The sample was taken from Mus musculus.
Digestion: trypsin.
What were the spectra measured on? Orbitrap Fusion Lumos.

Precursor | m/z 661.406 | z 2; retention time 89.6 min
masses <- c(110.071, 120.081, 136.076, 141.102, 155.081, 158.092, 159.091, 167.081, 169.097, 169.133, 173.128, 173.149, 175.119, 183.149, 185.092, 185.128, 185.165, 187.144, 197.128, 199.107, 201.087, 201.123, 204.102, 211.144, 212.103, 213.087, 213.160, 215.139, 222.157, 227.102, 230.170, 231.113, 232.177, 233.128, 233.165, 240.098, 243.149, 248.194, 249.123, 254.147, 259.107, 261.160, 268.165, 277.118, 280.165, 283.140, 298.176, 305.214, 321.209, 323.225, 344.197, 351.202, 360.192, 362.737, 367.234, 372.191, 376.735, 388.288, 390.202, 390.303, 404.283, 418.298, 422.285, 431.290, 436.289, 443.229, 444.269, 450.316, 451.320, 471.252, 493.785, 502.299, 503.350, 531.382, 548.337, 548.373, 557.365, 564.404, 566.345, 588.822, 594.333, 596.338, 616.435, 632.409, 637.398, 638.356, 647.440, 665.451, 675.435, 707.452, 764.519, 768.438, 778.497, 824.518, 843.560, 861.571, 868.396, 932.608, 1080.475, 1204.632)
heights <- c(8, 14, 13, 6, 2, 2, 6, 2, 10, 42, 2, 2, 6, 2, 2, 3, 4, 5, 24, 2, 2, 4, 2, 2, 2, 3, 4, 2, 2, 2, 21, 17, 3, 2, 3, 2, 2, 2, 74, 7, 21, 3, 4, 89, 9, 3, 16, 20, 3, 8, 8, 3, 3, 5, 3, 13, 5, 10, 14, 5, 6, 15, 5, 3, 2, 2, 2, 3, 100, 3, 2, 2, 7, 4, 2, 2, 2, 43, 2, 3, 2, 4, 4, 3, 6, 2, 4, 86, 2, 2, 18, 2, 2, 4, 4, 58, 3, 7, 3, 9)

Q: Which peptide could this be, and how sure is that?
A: EFIAPVTLK[+304.2071]
Chance of being right: 99%
Lower-ranked matches: nothing close

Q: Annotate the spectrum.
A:
immonium F 120.081
int(AP-28) 141.102
int(AP) 169.097
int(PV-28) 169.133
int(VT-28) 173.128
int(IA) 185.128
int(TL-28) 187.144
int(PV) 197.128
int(VT) 201.123
int(TL) 215.139
int(FI-28) 233.165
a2 249.123
b2-18 259.107
int(FI) 261.160
int(APV) 268.165
b2 277.118
int(PVT-18) 280.165
int(PVT) 298.176
cleaved tag 305.214
b3-18 372.191
b3 390.202
y5-18(2+) 422.285
y5(2+) 431.290
b4-18 443.229
y1 451.320
y2 564.404
y3-18 647.440
y3 665.451
y4 764.519
y5-18 843.560
y5 861.571
y6 932.608